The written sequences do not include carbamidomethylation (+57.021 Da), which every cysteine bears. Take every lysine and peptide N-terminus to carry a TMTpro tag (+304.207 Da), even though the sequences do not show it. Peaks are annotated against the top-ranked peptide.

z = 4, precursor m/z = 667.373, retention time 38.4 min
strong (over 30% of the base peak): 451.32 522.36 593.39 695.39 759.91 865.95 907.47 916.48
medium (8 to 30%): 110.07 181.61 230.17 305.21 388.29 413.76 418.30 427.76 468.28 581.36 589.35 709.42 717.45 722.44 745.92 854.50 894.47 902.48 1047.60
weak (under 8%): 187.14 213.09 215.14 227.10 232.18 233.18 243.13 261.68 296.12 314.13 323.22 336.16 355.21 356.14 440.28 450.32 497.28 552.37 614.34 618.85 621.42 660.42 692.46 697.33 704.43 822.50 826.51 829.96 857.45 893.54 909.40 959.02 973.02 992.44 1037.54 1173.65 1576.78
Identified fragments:
ion	m/z
y1	451.32
y2	522.36
y2^2	261.68
y3	593.39
y4	722.44
b1	468.28
b2	581.36
b3	709.42
b4	822.50
b5	893.54
b7^2	589.35
b9^2	695.39
b10^2	759.91
b12^2	865.95
b13^2	916.48
b14^2	973.02
b15^2	1037.54
y4-H2O	704.43
b12-NH3^2	857.45
b13-H2O^2	907.47
a1	440.28
internal-TL-CO	187.14
internal-PD	213.09
internal-TL	215.14
internal-EP	227.10
internal-LE	243.13
internal-PDT-H2O	296.12
internal-PDT	314.13
cleaved tag	305.21
Candidates:
1. YLQIAQRPDEPDTLEAAK	almost certain
Chemical formula: C106[13C]14H194N26[15N]4O37
Theoretical neutral mass: 2665.4572 Da
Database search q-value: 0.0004
Precursor neutral mass: 2665.463 Da
Termini: one end was not made by the enzyme
Stretches of unproven order: Q6-R7, P8-D9, P11-D12

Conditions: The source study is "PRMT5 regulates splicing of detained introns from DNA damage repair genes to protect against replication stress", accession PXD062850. Species sampled: Homo sapiens. Experimental condition: material: Merkel cell carcinoma cells. Protein digestion was performed with trypsin. Measured on Orbitrap Eclipse (HCD).